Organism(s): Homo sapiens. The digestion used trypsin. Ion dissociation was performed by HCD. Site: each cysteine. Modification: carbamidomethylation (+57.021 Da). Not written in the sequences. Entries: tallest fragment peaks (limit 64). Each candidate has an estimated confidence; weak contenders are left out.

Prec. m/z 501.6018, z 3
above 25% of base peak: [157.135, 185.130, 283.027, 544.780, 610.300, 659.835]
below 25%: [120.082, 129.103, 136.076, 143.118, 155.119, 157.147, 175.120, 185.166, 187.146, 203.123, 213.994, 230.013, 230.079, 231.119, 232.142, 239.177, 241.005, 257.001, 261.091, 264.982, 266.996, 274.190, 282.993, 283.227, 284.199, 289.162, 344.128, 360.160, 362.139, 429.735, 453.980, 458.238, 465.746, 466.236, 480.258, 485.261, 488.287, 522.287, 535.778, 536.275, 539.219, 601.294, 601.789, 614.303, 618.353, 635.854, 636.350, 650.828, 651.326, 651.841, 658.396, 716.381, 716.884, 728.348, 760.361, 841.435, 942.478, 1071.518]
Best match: ALVMETLN(deam)EGRLR
Confidence: high, 90%
Elemental formula: C63H111N19O21S | Theoretical neutral mass: 1501.7923 Da | Precursor error: -5.8 ppm | Share of listed intensity explained: 72% | Cleavages seen: 7 of 12 | Taxon: Homo sapiens | Measured neutral mass: 1501.784 Da | Order not fixed by the main ion series: L7-L12
Annotation:
y11++	659.835
y10++	610.300
a2+	157.135
y9++	544.780
b2+	185.130
y8++	480.258
y10-NH3++	601.789
y1+	175.120
b3+	284.199
y6-NH3+	728.348
y11-NH3++	651.326
y10-H2O++	601.294
y9-NH3++	536.275
y9-H2O++	535.778
y8-NH3+	942.478
y11-H2O++	650.828
y12++ 13C	716.884
y12++	716.381
y7++	429.735
y7-NH3+	841.435
y9-NH3+	1071.518